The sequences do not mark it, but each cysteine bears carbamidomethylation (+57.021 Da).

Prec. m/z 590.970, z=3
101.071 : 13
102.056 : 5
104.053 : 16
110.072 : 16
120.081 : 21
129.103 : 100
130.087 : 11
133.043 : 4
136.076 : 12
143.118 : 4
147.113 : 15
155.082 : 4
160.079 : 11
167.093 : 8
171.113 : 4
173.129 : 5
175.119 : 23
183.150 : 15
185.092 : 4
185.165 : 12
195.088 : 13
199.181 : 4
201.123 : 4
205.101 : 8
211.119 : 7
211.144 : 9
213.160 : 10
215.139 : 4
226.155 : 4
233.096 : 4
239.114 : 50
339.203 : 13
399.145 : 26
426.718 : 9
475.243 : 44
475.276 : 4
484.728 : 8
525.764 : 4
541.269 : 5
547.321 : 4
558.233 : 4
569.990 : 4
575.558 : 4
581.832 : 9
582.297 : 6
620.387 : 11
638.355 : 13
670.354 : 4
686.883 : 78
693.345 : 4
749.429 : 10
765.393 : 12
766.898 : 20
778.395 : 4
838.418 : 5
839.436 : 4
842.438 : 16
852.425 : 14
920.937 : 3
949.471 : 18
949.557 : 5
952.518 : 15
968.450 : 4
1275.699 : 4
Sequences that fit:
#1 THCPPTQSLEGKLFR (secure)
Mods: only the fixed ones | Elemental formula: C77H123N23O23S | Calculated monoisotopic mass: 1769.8883 Da | Matched intensity: 38% | Protein match: Zinc finger protein 414 (ZNF414, Q96IQ9) | Residues: 132-146 | Neutral mass: 1769.888 Da
What each peak is: imm. Q = 101.071 | imm. E = 102.056 | imm. H = 110.072 | imm. F = 120.081 | imm. C(cam) = 133.043 | y1+ = 175.119 | a2+ = 211.119 | b2+ = 239.114 | b3+ = 399.145 | y8++ = 475.276 | y5+ = 620.387 | y11++ = 638.355 | y12++ = 686.883 | y6+ = 749.429 | y13++ = 766.898 | y11+ = 1275.699

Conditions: The specimen is from Homo sapiens. Experimental condition: strain: K562; material: cytoplasmic fraction; extract: total protein; method: nanoLC-MS/MS Q Exactive Plus, data-dependent; fraction: unfractionated. The peptides come from proteins digested with trypsin. Fragmented using HCD.